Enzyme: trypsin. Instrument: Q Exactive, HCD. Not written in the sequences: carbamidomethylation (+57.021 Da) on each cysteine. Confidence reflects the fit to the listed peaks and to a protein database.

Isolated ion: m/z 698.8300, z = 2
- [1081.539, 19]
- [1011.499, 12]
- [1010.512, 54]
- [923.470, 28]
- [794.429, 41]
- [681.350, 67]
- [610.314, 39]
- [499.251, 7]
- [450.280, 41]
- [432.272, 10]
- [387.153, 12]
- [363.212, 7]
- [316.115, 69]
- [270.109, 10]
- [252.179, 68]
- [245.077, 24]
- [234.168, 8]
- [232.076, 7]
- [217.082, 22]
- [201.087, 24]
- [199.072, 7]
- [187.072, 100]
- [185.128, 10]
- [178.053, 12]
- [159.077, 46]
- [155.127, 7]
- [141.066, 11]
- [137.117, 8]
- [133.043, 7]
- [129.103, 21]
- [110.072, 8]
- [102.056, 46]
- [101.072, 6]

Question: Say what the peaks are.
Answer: y1 (155.127) | y2 (252.179) | y4 (450.280) | y5 (610.314) | y6 (681.350) | y7 (794.429) | y8 (923.470) | y9 (1010.512) | y10 (1081.539) | b2 (187.072) | b3 (316.115) | b4 (387.153) | y1-H2O (137.117) | y2-H2O (234.168) | y4-H2O (432.272) | a2 (159.077) | int LA (185.128) | int SE-H2O (199.072) | int EA (201.087) | int SE (217.082) | int AC (232.076) | int DE (245.077) | Imm-E (102.056) | Imm-C(cam) (133.043)

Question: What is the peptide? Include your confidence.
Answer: ADEASELACPTPK(+8.01)
Probability: 99%

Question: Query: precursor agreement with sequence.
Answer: The deviation from the calculated m/z of 698.8288 is +1.6 ppm.